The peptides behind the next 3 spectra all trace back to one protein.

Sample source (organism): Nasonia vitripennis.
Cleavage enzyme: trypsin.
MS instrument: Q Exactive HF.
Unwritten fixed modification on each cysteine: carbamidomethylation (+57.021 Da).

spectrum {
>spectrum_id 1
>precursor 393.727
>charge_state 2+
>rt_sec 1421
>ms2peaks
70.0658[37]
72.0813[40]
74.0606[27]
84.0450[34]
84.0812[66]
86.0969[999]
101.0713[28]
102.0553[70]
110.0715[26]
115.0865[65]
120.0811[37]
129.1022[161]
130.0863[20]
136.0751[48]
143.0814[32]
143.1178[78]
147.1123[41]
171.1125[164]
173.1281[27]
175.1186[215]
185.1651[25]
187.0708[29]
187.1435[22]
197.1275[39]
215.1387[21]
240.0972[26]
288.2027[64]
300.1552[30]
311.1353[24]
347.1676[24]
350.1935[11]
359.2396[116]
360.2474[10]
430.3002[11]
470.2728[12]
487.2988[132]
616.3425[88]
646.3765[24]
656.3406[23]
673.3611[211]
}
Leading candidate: LGEQALR (99%)
Annotation:
175.1186 → y1
288.2027 → y2
359.2396 → y3
487.2988 → y4
616.3425 → y5
673.3611 → y6
171.1125 → b2
300.1552 → b3
470.2728 → y4-NH3
656.3406 → y6-NH3
143.1178 → a2
187.0708 → internal-GE
84.0450 → Imm-E-H2O
86.0969 → Imm-L/I
101.0713 → Imm-Q
102.0553 → Imm-E

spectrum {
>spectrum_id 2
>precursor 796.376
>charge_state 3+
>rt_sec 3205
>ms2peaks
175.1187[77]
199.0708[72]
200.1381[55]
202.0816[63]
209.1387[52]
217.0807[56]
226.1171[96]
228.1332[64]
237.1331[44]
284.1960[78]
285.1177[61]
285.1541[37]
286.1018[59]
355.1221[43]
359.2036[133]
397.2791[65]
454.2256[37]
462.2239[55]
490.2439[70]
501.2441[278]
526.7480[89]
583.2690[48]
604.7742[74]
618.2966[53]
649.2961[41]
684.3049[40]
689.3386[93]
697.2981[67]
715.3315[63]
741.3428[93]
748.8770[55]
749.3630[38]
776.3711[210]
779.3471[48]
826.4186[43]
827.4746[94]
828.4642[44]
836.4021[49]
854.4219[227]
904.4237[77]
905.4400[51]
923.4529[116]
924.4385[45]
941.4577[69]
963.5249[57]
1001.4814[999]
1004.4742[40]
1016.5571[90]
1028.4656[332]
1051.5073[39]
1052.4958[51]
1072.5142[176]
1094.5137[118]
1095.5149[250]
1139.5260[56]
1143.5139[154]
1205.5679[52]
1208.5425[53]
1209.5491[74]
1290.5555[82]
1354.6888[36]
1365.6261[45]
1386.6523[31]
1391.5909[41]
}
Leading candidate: NPLEETGISESSAAPQSAQMPSR (98%)
Annotation:
175.1187 → y1
359.2036 → y3
490.2439 → y4
618.2966 → y5
689.3386 → y6
776.3711 → y7
904.4237 → y8
1001.4814 → y9
501.2441 → y9++
1072.5142 → y10
454.2256 → b4
583.2690 → b5
741.3428 → b7
854.4219 → b8
941.4577 → b9
1386.6523 → b14
715.3315 → y14-NH3++
836.4021 → b8-H2O
923.4529 → b9-H2O
924.4385 → b9-NH3
1052.4958 → b10-H2O
1139.5260 → b11-H2O
199.0708 → internal-SE-H2O
217.0807 → internal-SE
226.1171 → internal-PQ

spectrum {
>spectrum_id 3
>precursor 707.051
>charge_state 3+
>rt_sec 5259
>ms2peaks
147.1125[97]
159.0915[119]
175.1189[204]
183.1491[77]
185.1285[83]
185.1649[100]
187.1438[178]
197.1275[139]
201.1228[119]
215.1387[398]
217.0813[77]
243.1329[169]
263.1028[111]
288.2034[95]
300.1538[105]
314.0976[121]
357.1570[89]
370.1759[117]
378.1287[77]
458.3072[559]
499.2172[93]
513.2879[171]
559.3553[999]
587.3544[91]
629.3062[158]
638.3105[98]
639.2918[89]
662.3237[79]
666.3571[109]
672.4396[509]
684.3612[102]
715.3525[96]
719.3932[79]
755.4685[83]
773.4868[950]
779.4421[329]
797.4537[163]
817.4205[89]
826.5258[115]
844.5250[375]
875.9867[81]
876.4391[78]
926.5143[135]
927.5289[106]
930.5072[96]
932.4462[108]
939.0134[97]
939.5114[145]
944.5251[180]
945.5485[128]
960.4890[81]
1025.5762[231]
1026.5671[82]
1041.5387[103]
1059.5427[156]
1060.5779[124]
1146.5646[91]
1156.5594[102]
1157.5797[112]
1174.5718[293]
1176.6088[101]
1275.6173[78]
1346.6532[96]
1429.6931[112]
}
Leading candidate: ELGIRDIFDDTATLTGILR (99%)
Annotation:
175.1189 → y1
288.2034 → y2
458.3072 → y4
559.3553 → y5
672.4396 → y6
773.4868 → y7
844.5250 → y8
939.0134 → y17++
243.1329 → b2
300.1538 → b3
684.3612 → b6
797.4537 → b7
944.5251 → b8
1059.5427 → b9
1174.5718 → b10
1275.6173 → b11
638.3105 → b11++
1346.6532 → b12
755.4685 → y7-H2O
826.5258 → y8-H2O
930.5072 → y17-NH3++
666.3571 → b6-H2O
779.4421 → b7-H2O
926.5143 → b8-H2O
1041.5387 → b9-H2O
1156.5594 → b10-H2O
629.3062 → b11-H2O++
1429.6931 → b13-H2O
715.3525 → b13-H2O++
215.1387 → a2
217.0813 → internal-DT
263.1028 → internal-FD
378.1287 → internal-FDD
939.5114 → y17++ 13C

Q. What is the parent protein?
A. Serpin domain-containing protein (A0A7M7H4H3).

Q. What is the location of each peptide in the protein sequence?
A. ELGIRDIFDDTATLTGILR (319-337), NPLEETGISESSAAPQSAQMPSR (408-430), LGEQALR (680-686).

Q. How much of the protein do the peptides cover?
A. 49 out of 826 residues (6%).